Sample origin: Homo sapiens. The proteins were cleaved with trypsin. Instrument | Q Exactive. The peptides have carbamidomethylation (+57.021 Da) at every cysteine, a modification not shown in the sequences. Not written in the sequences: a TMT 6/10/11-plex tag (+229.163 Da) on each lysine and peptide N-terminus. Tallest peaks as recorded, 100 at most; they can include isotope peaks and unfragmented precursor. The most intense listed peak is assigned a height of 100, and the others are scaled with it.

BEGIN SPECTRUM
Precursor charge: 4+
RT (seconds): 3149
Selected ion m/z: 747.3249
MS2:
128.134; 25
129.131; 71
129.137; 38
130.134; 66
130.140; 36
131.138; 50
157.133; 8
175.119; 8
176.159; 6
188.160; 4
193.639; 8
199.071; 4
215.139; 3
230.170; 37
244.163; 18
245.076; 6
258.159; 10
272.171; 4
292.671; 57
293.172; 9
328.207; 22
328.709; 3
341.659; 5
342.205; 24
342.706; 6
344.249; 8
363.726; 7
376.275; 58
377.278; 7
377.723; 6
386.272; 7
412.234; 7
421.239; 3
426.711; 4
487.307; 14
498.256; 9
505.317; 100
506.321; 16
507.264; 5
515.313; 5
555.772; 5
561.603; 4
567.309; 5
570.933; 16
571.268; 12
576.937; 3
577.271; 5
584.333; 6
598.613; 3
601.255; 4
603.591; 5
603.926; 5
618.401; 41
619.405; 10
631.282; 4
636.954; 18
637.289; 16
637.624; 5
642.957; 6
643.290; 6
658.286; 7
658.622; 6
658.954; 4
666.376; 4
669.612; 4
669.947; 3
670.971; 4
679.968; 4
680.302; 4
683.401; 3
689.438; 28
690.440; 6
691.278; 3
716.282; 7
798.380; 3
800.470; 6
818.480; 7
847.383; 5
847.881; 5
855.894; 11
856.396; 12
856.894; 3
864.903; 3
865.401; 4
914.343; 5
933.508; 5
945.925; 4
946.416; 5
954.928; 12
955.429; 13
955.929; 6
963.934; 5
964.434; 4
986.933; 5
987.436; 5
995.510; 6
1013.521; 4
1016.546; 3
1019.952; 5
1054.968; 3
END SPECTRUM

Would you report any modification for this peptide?
Yes, record phosphorylation on S3, phosphorylation on S6 and oxidation on M15.

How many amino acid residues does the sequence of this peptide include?
Residues: 21.

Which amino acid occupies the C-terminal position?
Lysine, written K.

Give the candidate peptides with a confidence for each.
RES(ph)VAS(ph)GDDRAEEDM(ox)DEAIEK - near certain, 99%

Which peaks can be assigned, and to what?
mz,ion
505.32,y2
129.13,tag reporter
130.13,tag reporter
376.28,y1
292.67,b3-98^2
131.14,tag reporter
618.40,y3
129.14,tag reporter
230.17,cleaved tag
130.14,tag reporter
689.44,y4
128.13,tag reporter
342.21,b4-98^2
506.32,y2 iso1
487.31,y2-18
258.16,b2^2
619.41,y3 iso1
293.17,b3-98^2 iso1
193.64,b1^2
818.48,y5
386.27,b1
377.28,y1 iso1
584.33,b3-98
377.72,b5-98^2
690.44,y4 iso1
800.47,y5-18
245.08,internal ED
342.71,b4-98^2 iso1
515.31,b2
933.51,y6
341.66,b3^2
426.71,b5^2
683.40,b4-98
1016.55,y7-64

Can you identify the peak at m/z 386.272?
It is b1 at m/z 386.272: the first residue (R), charge 1+.

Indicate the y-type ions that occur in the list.
y1, y2, y3, y4, y5 and y6.